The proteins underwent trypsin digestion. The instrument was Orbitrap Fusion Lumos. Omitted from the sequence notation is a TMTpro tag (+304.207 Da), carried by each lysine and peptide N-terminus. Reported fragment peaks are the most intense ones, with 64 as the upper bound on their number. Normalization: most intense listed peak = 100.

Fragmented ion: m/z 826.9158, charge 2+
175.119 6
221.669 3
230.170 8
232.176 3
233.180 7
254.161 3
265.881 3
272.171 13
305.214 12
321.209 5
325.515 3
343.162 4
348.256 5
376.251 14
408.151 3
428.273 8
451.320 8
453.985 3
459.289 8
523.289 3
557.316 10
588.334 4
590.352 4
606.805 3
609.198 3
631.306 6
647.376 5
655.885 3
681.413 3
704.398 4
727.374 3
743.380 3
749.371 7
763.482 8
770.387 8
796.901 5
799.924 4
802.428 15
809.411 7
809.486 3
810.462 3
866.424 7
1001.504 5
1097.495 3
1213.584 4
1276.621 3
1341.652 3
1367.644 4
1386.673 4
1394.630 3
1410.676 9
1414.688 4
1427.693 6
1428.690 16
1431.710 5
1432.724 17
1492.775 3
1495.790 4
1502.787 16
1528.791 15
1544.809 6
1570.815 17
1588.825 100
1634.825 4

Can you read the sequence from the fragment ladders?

Neutral mass 1651.817 Da (precursor m/z 826.9158, 2+).

y series, read from the C-terminus, starting from water plus a proton (19.018):
y1 175.119: +156.101 = R
y2 272.171: +97.052 = P
y3 428.273: +156.102 = R
y4 557.316: +129.043 = E
y ion 1001.504: +444.188 = unidentified residues
From the final y ion to the full peptide (MH+): 651.32 = unidentified residues

Stepping through the b ions from the N-terminus, beginning from a proton (1.007):
b1 376.251: +375.244 = A with the terminal +304.21
b2 523.289: +147.038 = M(+15.99)
b ion 866.424: +343.135 = unidentified residues

Given the precursor mass, the b ion at 523.289 and the y ion at 1001.504 break bonds that are 129.04 apart: E
Given the precursor mass, the b ion at 866.424 and the y ion at 1001.504 break bonds that are 214.10 apart: maybe D + V; order not shown
Given the precursor mass, the b ion at 866.424 and the y ion at 557.316 break bonds that are 230.09 apart: maybe E + T, or M + V; order not shown

Reading, N- to C-terminus: AM(+15.99)E(214.10 Da)(230.09 Da)ERPR (unresolved stretches are given as masses).

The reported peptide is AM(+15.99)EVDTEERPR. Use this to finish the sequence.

214.10 Da is VD, whose residues add up to 214.095.
230.09 Da is TE, whose residues add up to 230.090.
The peptide's calculated mass is 1651.816 Da.

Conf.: near certain, 99%
Matched peaks:
  175.12 y1
  254.16 y2-H2O
  272.17 y2
  305.21 whole tag
  348.26 a1
  376.25 b1
  428.27 y3
  459.29 b2-CH4SO
  523.29 b2
  557.32 y4
  588.33 b3-CH4SO
  802.43 b5-CH4SO
  866.42 b5
  1001.50 y8
  1213.58 y10-CH4SO